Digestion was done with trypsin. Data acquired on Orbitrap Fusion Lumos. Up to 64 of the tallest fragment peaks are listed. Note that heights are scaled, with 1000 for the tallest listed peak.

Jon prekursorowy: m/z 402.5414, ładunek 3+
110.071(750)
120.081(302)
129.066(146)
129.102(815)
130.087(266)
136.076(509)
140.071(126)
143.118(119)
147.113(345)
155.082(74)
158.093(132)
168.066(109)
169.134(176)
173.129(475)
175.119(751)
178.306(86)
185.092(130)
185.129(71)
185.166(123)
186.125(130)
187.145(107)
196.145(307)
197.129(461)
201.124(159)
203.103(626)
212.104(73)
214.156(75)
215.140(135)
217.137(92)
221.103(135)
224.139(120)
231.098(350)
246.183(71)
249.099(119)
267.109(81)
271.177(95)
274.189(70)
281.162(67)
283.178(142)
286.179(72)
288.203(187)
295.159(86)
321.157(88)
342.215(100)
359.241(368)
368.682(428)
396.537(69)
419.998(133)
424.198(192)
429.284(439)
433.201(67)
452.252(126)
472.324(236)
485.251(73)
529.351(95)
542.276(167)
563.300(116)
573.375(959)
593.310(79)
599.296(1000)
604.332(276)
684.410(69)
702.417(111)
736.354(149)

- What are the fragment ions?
  m/z 175.119: y1
m/z 485.251: y3
m/z 542.276: y4
m/z 599.296: y5
m/z 736.354: y6
m/z 368.682: y6(2+)
m/z 433.201: y7(2+)
m/z 158.093: y1-17
m/z 321.157: y2-17
m/z 424.198: y7-18(2+)
m/z 224.139: b2-18
m/z 452.252: b4-18
m/z 295.159: b5-18(2+)
m/z 214.156: a2
m/z 396.537: prec-18(3+)
m/z 110.071: H immonium
m/z 120.081: F immonium
m/z 136.076: Y immonium

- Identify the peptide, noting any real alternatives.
  QIVEHGGFYR
Confidence in the match: confident

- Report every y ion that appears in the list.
  y1, y3, y4, y5, y6 and y7.

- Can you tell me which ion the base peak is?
  The peak at m/z 599.296 comes from y5, that is, the last 5 residues (GGFYR), charge 1+.